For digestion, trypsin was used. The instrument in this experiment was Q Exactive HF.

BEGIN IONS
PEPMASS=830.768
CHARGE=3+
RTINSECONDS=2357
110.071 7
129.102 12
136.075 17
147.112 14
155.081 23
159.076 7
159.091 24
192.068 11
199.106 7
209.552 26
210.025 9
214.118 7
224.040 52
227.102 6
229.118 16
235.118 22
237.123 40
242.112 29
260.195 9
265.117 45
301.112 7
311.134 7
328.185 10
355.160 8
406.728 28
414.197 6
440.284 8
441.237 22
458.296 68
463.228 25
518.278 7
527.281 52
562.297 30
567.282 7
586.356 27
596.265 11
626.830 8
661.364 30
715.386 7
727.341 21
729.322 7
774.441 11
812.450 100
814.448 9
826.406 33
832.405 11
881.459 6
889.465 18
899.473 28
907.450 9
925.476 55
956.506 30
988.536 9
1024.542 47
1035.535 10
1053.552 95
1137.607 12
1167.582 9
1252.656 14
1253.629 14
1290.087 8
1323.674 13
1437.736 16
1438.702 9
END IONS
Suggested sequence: TYVPHEVVVLDANPGSPEGAPTLK
How sure: 0.99
Competing matches: none
Mods: none | Formula: C112H176N28O36 | Theoretical neutral mass: 2489.2802 Da | Backbone bonds with an ion: 16 of 23 | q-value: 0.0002 | Measured neutral mass: 2489.282 Da | Order not shown by the fragments: T1-Y2, V3-E6, L10-D11, G19-A20, P21-T22
Peak identities: imm H = 110.071; y1-H2O = 129.102; imm Y = 136.075; y1 = 147.112; internal-PG = 155.081; internal-PT = 199.106; internal-PE = 227.102; internal-EV = 229.118; internal-PH = 235.118; a2 = 237.123; internal-PGS = 242.112; y2 = 260.195; b2 = 265.117; internal-DAN = 301.112; internal-EVV = 328.185; internal-PEGA = 355.160; y8++ = 406.728; internal-LDAN = 414.197; y4-H2O = 440.284; y9-H2O++ = 441.237; y4 = 458.296; internal-VPHE = 463.228; y11-H2O++ = 518.278; y11++ = 527.281; internal-PHEVV = 562.297; y6 = 586.356; b11++ = 626.830; internal-PHEVVV = 661.364; y7 = 715.386; b6 = 727.341; y8 = 812.450; b7 = 826.406; y9-H2O = 881.459; y9 = 899.473; b8 = 925.476; y10 = 956.506; b9 = 1024.542; y11-H2O = 1035.535; y11 = 1053.552; y12 = 1167.582; b11 = 1252.656; b12 = 1323.674; b13 = 1437.736